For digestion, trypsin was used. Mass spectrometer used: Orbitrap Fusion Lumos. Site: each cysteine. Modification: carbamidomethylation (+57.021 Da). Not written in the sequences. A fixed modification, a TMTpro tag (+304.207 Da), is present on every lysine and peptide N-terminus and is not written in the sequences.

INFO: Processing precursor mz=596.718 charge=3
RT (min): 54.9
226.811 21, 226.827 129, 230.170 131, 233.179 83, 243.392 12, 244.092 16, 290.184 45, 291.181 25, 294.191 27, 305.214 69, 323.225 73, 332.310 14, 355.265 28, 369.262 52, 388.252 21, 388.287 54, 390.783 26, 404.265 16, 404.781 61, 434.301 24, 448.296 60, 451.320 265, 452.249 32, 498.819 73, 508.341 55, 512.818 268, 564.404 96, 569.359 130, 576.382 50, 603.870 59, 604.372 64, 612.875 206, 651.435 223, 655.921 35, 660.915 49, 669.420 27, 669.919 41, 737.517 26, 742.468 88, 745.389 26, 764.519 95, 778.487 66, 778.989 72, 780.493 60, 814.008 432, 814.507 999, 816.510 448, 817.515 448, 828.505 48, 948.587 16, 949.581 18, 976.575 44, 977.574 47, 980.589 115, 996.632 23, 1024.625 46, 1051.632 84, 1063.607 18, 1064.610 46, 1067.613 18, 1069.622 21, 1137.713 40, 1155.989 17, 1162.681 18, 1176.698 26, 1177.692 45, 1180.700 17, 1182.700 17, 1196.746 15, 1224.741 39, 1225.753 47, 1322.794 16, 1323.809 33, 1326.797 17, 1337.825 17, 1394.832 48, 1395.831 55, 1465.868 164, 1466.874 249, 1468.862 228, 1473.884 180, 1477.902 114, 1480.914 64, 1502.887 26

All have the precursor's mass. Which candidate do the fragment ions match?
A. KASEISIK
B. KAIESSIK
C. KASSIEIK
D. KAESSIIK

Choice A, KASEISIK. In terms of matched b and y ions, the counts are 18 for A, 14 for B, 12 for C and 14 for D.

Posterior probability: 99%
Interpreted peaks: {"tag ion": 305.21, "b(1)++": 369.26, "b(2)++": 404.78, "b(3)++": 448.30, "y(1)": 451.32, "b(4)++": 512.82, "y(2)": 564.40, "b(5)++": 569.36, "b(6)-H2O++": 603.87, "b(6)-H2O++ isotope": 604.37, "b(6)++": 612.88, "y(3)": 651.44, "b(7)++": 669.42, "b(7)++ isotope": 669.92, "b(1)": 737.52, "y(4)": 764.52, "y(6)": 980.59, "a(4)": 996.63, "b(4)": 1024.63, "y(7)": 1051.63, "b(5)": 1137.71, "a(6)": 1196.75, "b(6)": 1224.74, "b(6) isotope": 1225.75, "b(7)": 1337.83}